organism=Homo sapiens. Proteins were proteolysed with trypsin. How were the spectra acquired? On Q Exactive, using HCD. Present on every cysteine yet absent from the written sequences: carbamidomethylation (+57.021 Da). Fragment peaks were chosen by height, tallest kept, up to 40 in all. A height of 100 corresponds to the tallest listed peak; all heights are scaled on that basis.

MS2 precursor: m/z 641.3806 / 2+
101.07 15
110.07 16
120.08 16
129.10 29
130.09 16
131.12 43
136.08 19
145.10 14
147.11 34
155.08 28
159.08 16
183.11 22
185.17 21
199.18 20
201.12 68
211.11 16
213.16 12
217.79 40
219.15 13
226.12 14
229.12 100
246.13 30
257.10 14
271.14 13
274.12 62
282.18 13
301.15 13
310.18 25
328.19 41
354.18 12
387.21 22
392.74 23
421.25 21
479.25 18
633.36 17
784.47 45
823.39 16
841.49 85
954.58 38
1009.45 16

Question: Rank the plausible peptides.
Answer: EVVLGPGK(+114.04)QLK
Confidence in the match: very high, 99%

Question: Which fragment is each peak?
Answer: immonium Q 101.07; y1-H2O 129.10; y1-NH3 130.09; y1 147.11; int GP 155.08; int VL-CO 185.17; a2 201.12; b2-H2O 211.11; int VL 213.16; b2 229.12; b3-H2O 310.18; b3 328.19; y6²⁺ 392.74; y7²⁺ 421.25; y6 784.47; y7 841.49; y8 954.58

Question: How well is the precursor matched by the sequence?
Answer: The theoretical m/z is 641.3799, which gives an error of +1.1 ppm.

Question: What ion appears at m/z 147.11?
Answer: The ion observed at m/z 147.11 is y1. It represents the last residue (K), charge 1+.

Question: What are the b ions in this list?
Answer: b2 and b3.